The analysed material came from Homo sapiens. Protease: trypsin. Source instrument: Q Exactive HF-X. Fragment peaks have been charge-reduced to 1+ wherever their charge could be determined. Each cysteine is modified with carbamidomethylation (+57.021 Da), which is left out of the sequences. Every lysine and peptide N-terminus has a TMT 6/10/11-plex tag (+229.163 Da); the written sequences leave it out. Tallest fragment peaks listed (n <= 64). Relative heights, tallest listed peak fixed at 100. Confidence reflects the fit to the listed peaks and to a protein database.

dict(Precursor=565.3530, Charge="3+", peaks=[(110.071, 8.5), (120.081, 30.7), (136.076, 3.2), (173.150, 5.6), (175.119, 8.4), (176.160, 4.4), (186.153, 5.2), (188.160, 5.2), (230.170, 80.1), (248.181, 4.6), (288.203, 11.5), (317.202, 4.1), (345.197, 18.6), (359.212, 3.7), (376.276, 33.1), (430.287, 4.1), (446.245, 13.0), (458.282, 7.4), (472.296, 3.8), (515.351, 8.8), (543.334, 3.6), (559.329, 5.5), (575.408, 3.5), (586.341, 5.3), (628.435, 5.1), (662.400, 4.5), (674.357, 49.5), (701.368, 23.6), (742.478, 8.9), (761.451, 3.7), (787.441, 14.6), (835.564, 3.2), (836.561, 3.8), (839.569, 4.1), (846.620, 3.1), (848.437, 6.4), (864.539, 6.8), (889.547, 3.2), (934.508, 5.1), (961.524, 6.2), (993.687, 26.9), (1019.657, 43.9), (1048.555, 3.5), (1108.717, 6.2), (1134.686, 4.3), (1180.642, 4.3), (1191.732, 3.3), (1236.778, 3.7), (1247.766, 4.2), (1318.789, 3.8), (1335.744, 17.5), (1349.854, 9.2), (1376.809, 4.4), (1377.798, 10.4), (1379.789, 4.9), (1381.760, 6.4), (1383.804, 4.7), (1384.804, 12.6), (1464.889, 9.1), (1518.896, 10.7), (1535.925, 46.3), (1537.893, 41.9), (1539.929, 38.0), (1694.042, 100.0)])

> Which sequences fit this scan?
DLQN(deam)FLKK
How sure: confident

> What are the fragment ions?
imm(F) 120.081
whole tag 230.170
a1 317.202
b1 345.197
y1 376.276
a2 430.287
b2 458.282
b3 586.341
b4 701.368
y3 846.620
b5 848.437
b6 961.524
y4 993.687
y5 1108.717
y6 1236.778
b7 1318.789
y7 1349.854
p 1694.042

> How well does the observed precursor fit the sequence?
Expected m/z 565.3534; deviation -0.7 ppm.

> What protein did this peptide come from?
Protein S100-A9 (S100A9, P06702), residues 44 to 51.